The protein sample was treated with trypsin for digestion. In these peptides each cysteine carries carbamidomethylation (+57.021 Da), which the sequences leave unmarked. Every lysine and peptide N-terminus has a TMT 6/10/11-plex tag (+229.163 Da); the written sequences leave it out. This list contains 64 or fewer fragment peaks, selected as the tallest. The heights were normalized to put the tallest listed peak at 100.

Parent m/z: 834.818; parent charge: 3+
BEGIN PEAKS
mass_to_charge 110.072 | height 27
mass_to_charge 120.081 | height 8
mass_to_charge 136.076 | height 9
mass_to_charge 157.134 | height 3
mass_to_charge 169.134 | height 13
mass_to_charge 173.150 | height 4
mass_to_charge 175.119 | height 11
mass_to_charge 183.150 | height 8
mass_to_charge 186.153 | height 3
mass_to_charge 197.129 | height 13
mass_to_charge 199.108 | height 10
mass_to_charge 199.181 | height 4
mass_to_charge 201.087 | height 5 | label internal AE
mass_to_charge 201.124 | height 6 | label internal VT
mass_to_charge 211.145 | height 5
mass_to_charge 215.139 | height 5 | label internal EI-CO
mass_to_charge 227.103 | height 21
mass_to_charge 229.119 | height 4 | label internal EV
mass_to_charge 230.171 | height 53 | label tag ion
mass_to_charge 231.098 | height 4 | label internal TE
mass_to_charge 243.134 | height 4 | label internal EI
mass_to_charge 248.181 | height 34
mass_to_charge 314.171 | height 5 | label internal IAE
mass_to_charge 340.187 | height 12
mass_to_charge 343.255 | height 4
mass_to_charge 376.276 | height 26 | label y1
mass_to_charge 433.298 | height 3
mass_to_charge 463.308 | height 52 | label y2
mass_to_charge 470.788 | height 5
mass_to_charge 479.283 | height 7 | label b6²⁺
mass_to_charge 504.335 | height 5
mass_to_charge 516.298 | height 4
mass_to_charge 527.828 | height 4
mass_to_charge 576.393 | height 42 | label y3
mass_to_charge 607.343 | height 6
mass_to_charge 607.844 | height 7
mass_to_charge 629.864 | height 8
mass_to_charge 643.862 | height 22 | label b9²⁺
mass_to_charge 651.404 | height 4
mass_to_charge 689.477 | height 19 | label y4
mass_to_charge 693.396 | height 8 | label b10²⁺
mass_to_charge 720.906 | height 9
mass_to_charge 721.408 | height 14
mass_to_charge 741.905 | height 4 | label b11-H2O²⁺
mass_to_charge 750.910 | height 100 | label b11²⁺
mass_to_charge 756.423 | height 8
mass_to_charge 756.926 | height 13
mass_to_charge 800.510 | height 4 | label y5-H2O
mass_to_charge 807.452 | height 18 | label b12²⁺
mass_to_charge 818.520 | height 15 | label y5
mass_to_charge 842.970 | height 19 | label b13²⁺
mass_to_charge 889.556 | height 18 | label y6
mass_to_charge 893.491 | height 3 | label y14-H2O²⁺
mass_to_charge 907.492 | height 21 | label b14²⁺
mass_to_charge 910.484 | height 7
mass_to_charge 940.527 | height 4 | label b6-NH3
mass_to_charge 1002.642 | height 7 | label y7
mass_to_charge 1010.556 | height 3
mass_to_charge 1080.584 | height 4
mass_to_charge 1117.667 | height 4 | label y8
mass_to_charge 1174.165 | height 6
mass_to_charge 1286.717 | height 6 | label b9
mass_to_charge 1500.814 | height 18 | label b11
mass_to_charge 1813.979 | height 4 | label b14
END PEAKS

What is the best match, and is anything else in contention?
SLLREEVTEVDIAEIISK
Confidence: 95%
Alternatives: nothing close

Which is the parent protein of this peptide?
Chaperone protein ClpB 1 (clpB1, P53533), residues 531 to 548; it is shared, with other genes numbering 1.

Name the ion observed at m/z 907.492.
That's b14²⁺ at m/z 907.492, in other words the first 14 residues (SLLREEVTEVDIAE), charge 2+.

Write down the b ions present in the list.
b6, b9, b10, b11, b12, b13 and b14.